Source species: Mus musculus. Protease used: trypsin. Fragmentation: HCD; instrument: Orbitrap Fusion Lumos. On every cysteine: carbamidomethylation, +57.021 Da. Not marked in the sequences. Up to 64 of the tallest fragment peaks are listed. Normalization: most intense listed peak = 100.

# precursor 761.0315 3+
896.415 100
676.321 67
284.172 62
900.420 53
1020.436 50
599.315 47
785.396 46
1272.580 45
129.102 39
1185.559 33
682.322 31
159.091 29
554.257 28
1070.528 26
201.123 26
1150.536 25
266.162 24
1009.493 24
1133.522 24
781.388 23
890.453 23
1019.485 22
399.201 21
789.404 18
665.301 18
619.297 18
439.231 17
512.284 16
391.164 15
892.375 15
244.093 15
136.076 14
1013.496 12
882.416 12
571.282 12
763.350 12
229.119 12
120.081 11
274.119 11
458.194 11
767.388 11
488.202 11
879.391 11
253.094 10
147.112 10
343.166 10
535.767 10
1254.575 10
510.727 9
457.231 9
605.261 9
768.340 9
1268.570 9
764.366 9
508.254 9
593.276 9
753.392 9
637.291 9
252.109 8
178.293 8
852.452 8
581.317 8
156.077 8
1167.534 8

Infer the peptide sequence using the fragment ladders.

In neutral form, the 3+ precursor at m/z 761.0315 has a mass of 2280.073 Da.

Here is the y series, read from the C-terminus and starting from water plus a proton (19.018):
y1 147.112: +128.094 = K
y2 284.172: +137.060 = H
y3 399.201: +115.029 = D
y4 512.284: +113.083 = L/I
y5 599.315: +87.031 = S
y6 785.396: +186.081 = W
y7 900.420: +115.024 = D
y8 1013.496: +113.076 = L/I
y9 1070.528: +57.032 = G
y10 1185.559: +115.031 = maybe D
y11 1272.580: +87.021 = S
Spacing between the final y ion and MH+: 1008.50 = residues left unassigned

b ladder as read from the N-terminus, with a proton (1.007) as the base:
b? 439.231: +438.224 = residues left unassigned
b? 554.257: +115.026 = D
b? 682.322: +128.065 = Q
b? 781.388: +99.066 = V
b? 896.415: +115.027 = D
b? 1009.493: +113.078 = L/I
b? 1268.570: +259.077 = residues left unassigned

Reading, N- to C-terminus: {438.224}DQVDLS{115.031}GLDWSLDHK (unresolved stretches are given as masses). L = Leu or Ile.

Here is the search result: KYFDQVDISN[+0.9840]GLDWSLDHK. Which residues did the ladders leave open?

438.224 = KYF (calculated 438.227)
115.031 = N[+0.9840] (calculated 115.027)
The peptide's calculated mass is 2280.070 Da.

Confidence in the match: 0.99
Marked peaks:
m/z 896.415: b7
m/z 284.172: y2
m/z 900.420: y7
m/z 599.315: y5
m/z 785.396: y6
m/z 1272.580: y11
m/z 129.102: y1-H2O
m/z 1185.559: y10
m/z 682.322: b5
m/z 159.091: W immonium
m/z 554.257: b4
m/z 1070.528: y9
m/z 201.123: internal IS
m/z 266.162: y2-H2O
m/z 1009.493: b8
m/z 781.388: b6
m/z 399.201: y3
m/z 665.301: b5-NH3
m/z 439.231: b3
m/z 512.284: y4
m/z 391.164: internal FDQ
m/z 244.093: internal DQ
m/z 136.076: Y immonium
m/z 1013.496: y8
m/z 882.416: y7-H2O
m/z 229.119: internal DI
m/z 120.081: F immonium
m/z 274.119: internal WS
m/z 767.388: y6-H2O
m/z 879.391: b7-NH3
m/z 253.094: internal DH
m/z 147.112: y1
m/z 535.767: y9++
m/z 1254.575: y11-H2O
m/z 1268.570: b11
m/z 764.366: b6-NH3
m/z 593.276: y10++
m/z 753.392: a6
m/z 1167.534: y10-H2O